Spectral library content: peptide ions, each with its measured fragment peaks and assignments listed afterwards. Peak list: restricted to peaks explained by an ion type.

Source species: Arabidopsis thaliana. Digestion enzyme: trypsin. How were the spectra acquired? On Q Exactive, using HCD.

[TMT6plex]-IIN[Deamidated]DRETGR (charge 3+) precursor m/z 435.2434
158.0925(8) = y1-NH3
175.1187(11) = y1
215.1136(3) = y2-NH3
230.1698(27) = cleaved tag
232.1398(6) = y2
301.1560(7) = y5-NH3²⁺
309.6691(39) = y5²⁺
315.2587(16) = a1
333.1874(18) = y3
343.2535(31) = b1
358.6702(7) = y6-NH3²⁺
367.1824(100) = y6²⁺
416.1813(4) = y7-NH3²⁺
421.7509(3) = b5²⁺
424.6956(16) = y7²⁺
444.2197(8) = y4-H2O
456.3376(13) = b2
462.2305(22) = y4
481.2369(6) = y8²⁺
571.3648(44) = b3
601.3032(5) = y5-NH3
686.3948(9) = b4
716.3310(6) = y6-NH3
831.3626(7) = y7-NH3
944.4419(4) = y8-NH3
Certainty: 99%

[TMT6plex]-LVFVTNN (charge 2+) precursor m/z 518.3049
120.0807(8) = immonium F
133.0606(22) = y1
216.0977(9) = internal TN
230.0766(16) = y2-NH3
230.1697(11) = cleaved tag
247.1032(10) = y2
315.2580(8) = a1
331.1245(8) = y3-NH3
343.2535(24) = b1
348.1516(3) = y3
414.3258(5) = a2
442.3221(54) = b2
561.3967(10) = a3
589.3908(100) = b3
660.4633(9) = a4
688.4592(37) = b4
761.5132(2) = a5
771.4958(12) = b5-H2O
789.5068(11) = b5
903.5516(3) = b6
Certainty: 99%

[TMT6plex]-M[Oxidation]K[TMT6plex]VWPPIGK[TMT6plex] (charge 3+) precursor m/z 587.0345
230.1695(34) = cleaved tag
322.2191(11) = y4²⁺
370.7457(38) = y5²⁺
376.2752(33) = y1
417.2697(22) = b3²⁺
433.2960(31) = y2
510.3076(40) = b4²⁺
546.3764(11) = y3
565.7005(76) = p-CH4SO³⁺
566.0364(100) = p-CH4SO³⁺ M+1
643.4332(56) = y4
740.4857(91) = y5
926.5615(9) = y6
955.6127(15) = b4-CH4SO
Certainty: 99%

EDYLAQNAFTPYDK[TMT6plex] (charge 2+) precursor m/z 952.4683
136.0755(24) = immonium Y
200.1029(5) = internal AQ
227.0653(4) = b2-H2O
230.1698(18) = cleaved tag
245.0764(21) = b2
279.0967(4) = internal DY
314.1442(7) = internal AQN
376.2747(41) = y1
385.1823(4) = internal AQNA
390.1289(7) = b3-H2O
408.1392(22) = b3
491.3014(12) = y2
503.2119(6) = b4-H2O
521.2233(6) = b4
574.2510(4) = b5-H2O
654.3675(5) = y3
751.4177(100) = y4
852.4651(36) = y5
999.5330(26) = y6
1070.5671(15) = y7
1167.5800(4) = y8-NH3
1184.6094(13) = y8
1312.6622(5) = y9
1383.7061(5) = y10
Certainty: 99%